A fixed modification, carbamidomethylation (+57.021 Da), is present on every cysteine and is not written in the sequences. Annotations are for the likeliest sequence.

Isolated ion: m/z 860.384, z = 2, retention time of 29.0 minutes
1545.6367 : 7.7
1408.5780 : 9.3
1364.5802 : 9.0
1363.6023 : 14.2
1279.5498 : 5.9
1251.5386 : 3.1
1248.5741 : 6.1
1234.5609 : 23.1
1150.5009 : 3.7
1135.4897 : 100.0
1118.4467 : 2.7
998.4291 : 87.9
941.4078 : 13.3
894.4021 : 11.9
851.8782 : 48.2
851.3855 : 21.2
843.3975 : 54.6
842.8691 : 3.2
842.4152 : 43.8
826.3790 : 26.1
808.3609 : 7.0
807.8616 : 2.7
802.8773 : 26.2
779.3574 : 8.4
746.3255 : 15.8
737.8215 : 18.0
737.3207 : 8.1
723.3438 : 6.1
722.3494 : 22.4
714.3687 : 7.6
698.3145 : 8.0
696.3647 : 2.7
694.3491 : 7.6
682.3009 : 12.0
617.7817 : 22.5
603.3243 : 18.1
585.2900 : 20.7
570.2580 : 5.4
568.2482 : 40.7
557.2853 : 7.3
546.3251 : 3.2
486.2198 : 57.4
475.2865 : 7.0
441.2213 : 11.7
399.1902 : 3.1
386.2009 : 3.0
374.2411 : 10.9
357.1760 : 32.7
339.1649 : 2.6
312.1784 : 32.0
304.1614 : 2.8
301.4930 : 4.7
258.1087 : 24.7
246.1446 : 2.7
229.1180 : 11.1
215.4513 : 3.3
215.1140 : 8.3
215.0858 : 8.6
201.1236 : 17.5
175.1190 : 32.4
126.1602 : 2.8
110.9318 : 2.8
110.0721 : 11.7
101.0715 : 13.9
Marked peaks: 175.1190: y1; 312.1784: y2; 441.2213: y3; 570.2580: y4; 698.3145: y5; 826.3790: y6; 941.4078: y7; 998.4291: y8; 1135.4897: y9; 568.2482: y9(2+); 1234.5609: y10; 617.7817: y10(2+); 1363.6023: y11; 682.3009: y11(2+); 746.3255: y12(2+); 802.8773: y13(2+); 229.1180: b2; 357.1760: b3; 486.2198: b4; 585.2900: b5; 722.3494: b6; 779.3574: b7; 894.4021: b8; 1150.5009: b10; 1279.5498: b11; 1408.5780: b12; 1545.6367: b13; 808.3609: y6-H2O; 1118.4467: y9-NH3; 737.3207: y12-H2O(2+); 737.8215: y12-NH3(2+); 339.1649: b3-H2O; 201.1236: a2; 694.3491: a6; 851.3855: prec-H2O(2+); 851.8782: prec-NH3(2+); 258.1087: int(QE); 101.0715: Q immonium; 110.0721: H immonium
Match: DLQEVHGDQQEEHR (confident, 99%)
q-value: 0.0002

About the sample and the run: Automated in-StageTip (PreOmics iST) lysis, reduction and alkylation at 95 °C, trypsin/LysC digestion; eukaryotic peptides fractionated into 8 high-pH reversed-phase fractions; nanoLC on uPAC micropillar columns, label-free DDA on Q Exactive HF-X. Conditions of this sample: organism: Gallus gallus; fraction: high-pH fraction 7. Digestion protease: trypsin. Which fragmentation method? HCD.